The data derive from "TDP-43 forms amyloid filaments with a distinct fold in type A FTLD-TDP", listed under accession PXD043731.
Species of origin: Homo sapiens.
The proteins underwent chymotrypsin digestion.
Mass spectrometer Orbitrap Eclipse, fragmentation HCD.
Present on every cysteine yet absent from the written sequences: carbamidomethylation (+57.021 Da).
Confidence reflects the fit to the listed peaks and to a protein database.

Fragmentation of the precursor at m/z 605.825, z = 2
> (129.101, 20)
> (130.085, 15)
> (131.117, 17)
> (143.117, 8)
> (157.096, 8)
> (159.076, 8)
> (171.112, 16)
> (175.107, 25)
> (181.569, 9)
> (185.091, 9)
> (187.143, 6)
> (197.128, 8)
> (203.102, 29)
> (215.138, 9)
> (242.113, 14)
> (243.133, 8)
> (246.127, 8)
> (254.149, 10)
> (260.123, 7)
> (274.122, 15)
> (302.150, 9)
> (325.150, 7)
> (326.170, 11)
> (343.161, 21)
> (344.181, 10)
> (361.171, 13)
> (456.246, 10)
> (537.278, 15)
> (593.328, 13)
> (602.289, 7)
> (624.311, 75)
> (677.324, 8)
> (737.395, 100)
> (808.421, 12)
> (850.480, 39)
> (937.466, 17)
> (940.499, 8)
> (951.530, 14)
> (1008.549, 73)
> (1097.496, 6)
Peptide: TTGTIISSQRF, probability 0.99
Elemental formula: C52H87N15O18 | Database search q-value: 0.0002 | Source protein: Epoxide hydrolase 1 (EPHX1, P07099) | Position in protein: 363-373 | Observed mass: 1209.635 Da | Order not fixed by the main ion series: S8-F11
Peak labels:
| m/z | ion |
|---|---|
| 159.076 | int(TG) |
| 175.107 | a2 |
| 185.091 | b2-H2O |
| 187.143 | int(TI-CO) |
| 197.128 | int(TI-H2O) |
| 203.102 | b2 |
| 215.138 | int(TI) |
| 242.113 | b3-H2O |
| 260.123 | b3 |
| 343.161 | b4-H2O |
| 361.171 | b4 |
| 456.246 | b5-H2O |
| 537.278 | y4 |
| 624.311 | y5 |
| 737.395 | y6 |
| 850.480 | y7 |
| 951.530 | y8 |
| 1008.549 | y9 |